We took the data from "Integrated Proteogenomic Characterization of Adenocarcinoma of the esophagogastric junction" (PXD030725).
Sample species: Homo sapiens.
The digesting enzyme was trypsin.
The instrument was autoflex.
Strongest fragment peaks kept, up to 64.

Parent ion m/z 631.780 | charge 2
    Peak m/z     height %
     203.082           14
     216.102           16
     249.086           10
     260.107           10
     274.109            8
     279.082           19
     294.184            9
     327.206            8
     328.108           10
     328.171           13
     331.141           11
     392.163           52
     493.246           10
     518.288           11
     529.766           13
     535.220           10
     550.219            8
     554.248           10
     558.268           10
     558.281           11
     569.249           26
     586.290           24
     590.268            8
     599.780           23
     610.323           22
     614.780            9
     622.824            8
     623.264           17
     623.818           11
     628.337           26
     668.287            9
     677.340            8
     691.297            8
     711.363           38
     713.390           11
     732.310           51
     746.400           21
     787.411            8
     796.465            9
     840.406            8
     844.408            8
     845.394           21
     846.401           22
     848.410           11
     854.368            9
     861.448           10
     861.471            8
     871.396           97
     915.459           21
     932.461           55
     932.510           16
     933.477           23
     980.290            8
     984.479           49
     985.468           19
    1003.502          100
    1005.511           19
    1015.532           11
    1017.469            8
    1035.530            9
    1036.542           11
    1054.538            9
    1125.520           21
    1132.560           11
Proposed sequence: M(+15.99)MLC(+57.02)TTSQFK
Estimated confidence: fair, 75%
Runners-up: MM(+15.99)LC(+57.02)TTSQFK [speculative, 20%]
The site of the modification is ambiguous.
Taxon: Homo sapiens
Neutral mass: 1261.545 Da
Peak labels (best match):
  871.396 y7+
  392.163 b3+
  984.479 y8+
  711.363 y6+
  599.780 precursor-CH4SO++
  610.323 y5+
  279.082 b2+
  623.264 precursor-NH3++
  328.171 b3-CH4SO+
  558.268 y9++
  294.184 y2+
  854.368 y7-NH3+